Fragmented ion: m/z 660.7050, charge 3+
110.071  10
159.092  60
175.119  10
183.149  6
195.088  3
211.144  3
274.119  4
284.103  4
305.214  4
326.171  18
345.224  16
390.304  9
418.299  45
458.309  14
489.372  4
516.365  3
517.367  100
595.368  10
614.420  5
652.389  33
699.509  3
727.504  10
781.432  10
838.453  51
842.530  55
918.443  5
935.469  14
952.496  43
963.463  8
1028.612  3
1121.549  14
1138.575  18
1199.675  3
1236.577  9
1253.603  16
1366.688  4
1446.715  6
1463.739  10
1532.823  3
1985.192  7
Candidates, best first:
#1 (+304.21)-IVPLDWNGEGHIGLR: almost certain, 99%
Modifications: a TMTpro tag on the N-terminus; Elemental formula: C84[13C]7H143N23[15N]2O24; Monoisotopic mass: 1979.0913 Da; Cleavages seen: 13 of 14; Source protein: Contactin associated protein 2 (Cntnap2, A0A8I6GH02); Neutral mass: 1979.093 Da; Order taken from the database: G13-L14
Ions assigned: 110.07: immonium H, 159.09: immonium W, 175.12: y1, 183.15: int(PL-CO), 195.09: int(GH), 211.14: int(PL), 305.21: cleaved tag, 326.17: int(PLD), 345.22: y3, 390.30: a1, 418.30: b1, 458.31: y4, 489.37: a2, 517.37: b2, 595.37: y5, 614.42: b3, 652.39: y6, 699.51: a4, 727.50: b4, 781.43: y7, 838.45: y8, 842.53: b5, 935.47: y9-NH3, 952.50: y9, 1028.61: b6, 1121.55: y10-NH3, 1138.58: y10, 1199.68: b8, 1236.58: y11-NH3, 1253.60: y11, 1366.69: y12, 1446.72: y13-NH3, 1463.74: y13

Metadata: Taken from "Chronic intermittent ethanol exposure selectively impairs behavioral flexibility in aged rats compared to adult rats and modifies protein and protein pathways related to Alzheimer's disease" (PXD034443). Sample from Rattus norvegicus. Experimental condition: material: hippocampus; time: aged (70 weeks old at start); tmt mix: ethanol gavage and water gavage rats; fraction: 9. Cleaved with trypsin. Instrument of acquisition: Q Exactive HF.